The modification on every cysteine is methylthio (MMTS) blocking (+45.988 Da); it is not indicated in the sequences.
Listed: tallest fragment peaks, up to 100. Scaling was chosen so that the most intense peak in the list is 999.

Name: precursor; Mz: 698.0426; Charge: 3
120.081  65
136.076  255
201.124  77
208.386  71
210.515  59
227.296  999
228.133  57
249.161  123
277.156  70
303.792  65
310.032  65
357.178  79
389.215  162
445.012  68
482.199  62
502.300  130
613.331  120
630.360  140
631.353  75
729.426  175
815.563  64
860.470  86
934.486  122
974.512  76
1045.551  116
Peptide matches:
  YLTLSLQDIANMVQLGNAK (prob. 99%)
Theoretical neutral mass: 2091.1034 Da | Mass error: +1.2 ppm | Explained intensity: 53% | Cleavages seen: 9 of 18 | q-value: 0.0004 | Measured neutral mass: 2091.106 Da | Order not fixed by the main ion series: Y1-L2, T3-D8, G16-K19
Explained peaks: 389.215 y4; 502.300 y5; 630.360 y6; 729.426 y7; 860.470 y8; 974.512 y9; 1045.551 y10; 277.156 b2; 934.486 b8; 201.124 y2-NH3; 613.331 y6-NH3; 249.161 a2; 228.133 VQ internal; 357.178 LQD internal; 136.076 immonium Y

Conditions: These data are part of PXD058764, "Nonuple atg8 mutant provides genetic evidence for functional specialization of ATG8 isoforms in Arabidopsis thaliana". Sample: Arabidopsis thaliana. Sample conditions: strain: Col-0; material: seedlings, 7-day-old; extract: streptavidin pull-down of biotinylated proteins, on-bead trypsin digest. The protease here was trypsin. Fragmentation by HCD; spectra measured on Orbitrap Exploris 480.